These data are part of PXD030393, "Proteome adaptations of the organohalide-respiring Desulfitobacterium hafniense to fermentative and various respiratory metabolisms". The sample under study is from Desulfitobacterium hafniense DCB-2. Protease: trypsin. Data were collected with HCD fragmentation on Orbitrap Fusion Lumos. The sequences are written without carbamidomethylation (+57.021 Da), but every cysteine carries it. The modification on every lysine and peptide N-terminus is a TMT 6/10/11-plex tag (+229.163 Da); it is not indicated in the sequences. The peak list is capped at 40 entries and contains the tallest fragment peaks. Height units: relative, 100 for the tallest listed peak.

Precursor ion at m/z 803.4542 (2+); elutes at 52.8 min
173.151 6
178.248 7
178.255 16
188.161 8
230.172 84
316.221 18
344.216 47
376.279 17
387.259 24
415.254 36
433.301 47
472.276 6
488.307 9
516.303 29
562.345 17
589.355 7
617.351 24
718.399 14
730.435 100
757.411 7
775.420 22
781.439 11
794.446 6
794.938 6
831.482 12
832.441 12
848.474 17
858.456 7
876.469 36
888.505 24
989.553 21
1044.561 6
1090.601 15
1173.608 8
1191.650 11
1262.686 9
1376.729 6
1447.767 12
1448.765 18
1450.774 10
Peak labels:
- 230.17: cleaved tag
- 316.22: a1
- 344.22: b1
- 376.28: y1
- 387.26: a2
- 415.25: b2
- 433.30: y2
- 488.31: a3
- 516.30: b3
- 562.35: y3
- 589.36: a4
- 617.35: b4
- 718.40: b5
- 730.44: y5
- 757.41: b6-H2O
- 775.42: b6
- 794.45: prec-H2O 2+
- 794.94: prec-NH3 2+
- 831.48: y6
- 848.47: a7
- 858.46: b7-H2O
- 876.47: b7
- 888.51: y7
- 989.55: y8
- 1044.56: b9
- 1090.60: y9
- 1173.61: b10
- 1191.65: y10
- 1262.69: y11
Sequence: NATTTGTPAEGK
Confidence: very high, 99%
Modifications: only the fixed ones
Chemical formula: C62[13C]8H118N16[15N]2O24
Precursor error: +10.1 ppm
Intensity explained: 86%
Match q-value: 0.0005